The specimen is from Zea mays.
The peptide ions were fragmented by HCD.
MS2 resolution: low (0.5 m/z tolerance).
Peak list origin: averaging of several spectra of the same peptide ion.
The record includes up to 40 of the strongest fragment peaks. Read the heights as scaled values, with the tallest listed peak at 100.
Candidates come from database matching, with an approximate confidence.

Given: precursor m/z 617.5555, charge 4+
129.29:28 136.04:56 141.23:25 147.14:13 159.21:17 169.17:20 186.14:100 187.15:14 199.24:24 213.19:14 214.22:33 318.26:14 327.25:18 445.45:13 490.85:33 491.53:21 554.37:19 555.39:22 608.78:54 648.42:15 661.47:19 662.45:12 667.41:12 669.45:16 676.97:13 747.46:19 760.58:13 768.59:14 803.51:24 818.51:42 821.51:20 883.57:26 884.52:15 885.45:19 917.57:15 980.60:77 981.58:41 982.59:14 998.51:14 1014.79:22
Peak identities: 147.14 [y1], 555.39 [y5], 669.45 [y6], 768.59 [y7], 883.57 [y8], 980.60 [y9], 490.85 [y9^2], 1014.79 [y18^2], 676.97 [y18^3], 214.22 [b2], 327.25 [b3], 917.57 [b8-H2O], 186.14 [a2], 136.04 [Y immonium], 159.21 [W immonium], 884.52 [y8+i], 981.58 [y9+i]
First choice: NVIIWGN[Deamidated]HSSSQYPDVNHATVK - toss-up; alternatively NVIIWGNHSSSQ[Deamidated]YPDVNHATVK - long shot
Positional isomers that this scan does not fully resolve.
Organism: Zea mays